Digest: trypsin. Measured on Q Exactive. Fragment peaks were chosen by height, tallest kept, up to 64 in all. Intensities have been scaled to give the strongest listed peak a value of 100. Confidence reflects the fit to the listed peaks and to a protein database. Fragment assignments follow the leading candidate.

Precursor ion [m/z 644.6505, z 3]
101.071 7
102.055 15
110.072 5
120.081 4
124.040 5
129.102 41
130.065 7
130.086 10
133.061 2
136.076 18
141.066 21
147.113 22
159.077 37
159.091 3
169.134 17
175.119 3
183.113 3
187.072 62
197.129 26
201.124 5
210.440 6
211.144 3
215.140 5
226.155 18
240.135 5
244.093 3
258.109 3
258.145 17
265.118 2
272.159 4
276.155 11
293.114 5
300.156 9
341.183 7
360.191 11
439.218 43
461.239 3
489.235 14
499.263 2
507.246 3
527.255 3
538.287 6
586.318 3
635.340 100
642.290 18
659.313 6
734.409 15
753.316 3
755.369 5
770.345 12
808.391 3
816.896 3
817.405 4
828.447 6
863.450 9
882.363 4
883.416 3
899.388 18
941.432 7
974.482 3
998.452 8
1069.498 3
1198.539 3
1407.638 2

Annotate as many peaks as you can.
101.071 -> immonium Q, 102.055 -> immonium E, 129.102 -> y1-H2O, 130.086 -> y1-NH3, 136.076 -> immonium Y, 147.113 -> y1, 159.077 -> a2, 159.091 -> immonium W, 169.134 -> int VP-CO, 187.072 -> b2, 197.129 -> int VP, 211.144 -> int LP, 226.155 -> int PK, 244.093 -> int DQ, 258.109 -> int QE, 258.145 -> y2-H2O, 265.118 -> int YE-CO, 272.159 -> a3, 276.155 -> y2, 293.114 -> int YE, 300.156 -> b3, 341.183 -> int PKD, 360.191 -> int PVY, 439.218 -> y3, 489.235 -> int PVYE, 538.287 -> y4, 635.340 -> y5, 642.290 -> int PKDWD, 734.409 -> y6, 770.345 -> int PKDWDQ, 816.896 -> y13²⁺, 863.450 -> y7, 941.432 -> b8, 974.482 -> y8-NH3, 1069.498 -> b9, 1198.539 -> b10, 1407.638 -> y11

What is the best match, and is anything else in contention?
#1 GELPKDWDQEVPVYEK (99%)

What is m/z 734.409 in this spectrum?
For m/z 734.409, the assignment is y6: the last 6 residues (VPVYEK), charge 1+.